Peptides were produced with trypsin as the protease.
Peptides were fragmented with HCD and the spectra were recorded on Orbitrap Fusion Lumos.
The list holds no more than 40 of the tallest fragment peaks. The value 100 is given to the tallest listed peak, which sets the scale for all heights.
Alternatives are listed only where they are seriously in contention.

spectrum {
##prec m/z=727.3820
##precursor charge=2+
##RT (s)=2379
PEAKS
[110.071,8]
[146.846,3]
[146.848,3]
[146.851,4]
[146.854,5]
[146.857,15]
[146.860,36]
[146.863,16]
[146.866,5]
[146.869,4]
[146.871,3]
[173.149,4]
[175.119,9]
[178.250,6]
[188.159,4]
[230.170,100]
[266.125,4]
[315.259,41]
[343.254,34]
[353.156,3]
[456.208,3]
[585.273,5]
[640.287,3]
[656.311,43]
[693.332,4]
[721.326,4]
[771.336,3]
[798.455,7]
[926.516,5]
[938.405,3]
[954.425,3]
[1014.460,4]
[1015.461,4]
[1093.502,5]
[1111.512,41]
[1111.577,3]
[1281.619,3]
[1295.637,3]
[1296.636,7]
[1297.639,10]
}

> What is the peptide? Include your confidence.
(tmt)-IPSGVDAGHSER
Chance of being right: 99%
Other contenders: nothing close

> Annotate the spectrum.
ion	m/z
tag ion	230.170
y(6)	656.311
y(11)	1111.512
a(1)	315.259
b(1)	343.254
y(1)	175.119
imm. H	110.071
b(6)	798.455
y(11)-18	1093.502
y(5)	585.273
b(8)	926.516
y(10)+i	1015.461
y(10)	1014.460
int(AGH)	266.125
int(PSGVD)	456.208
int(AGHS)	353.156
y(7)	771.336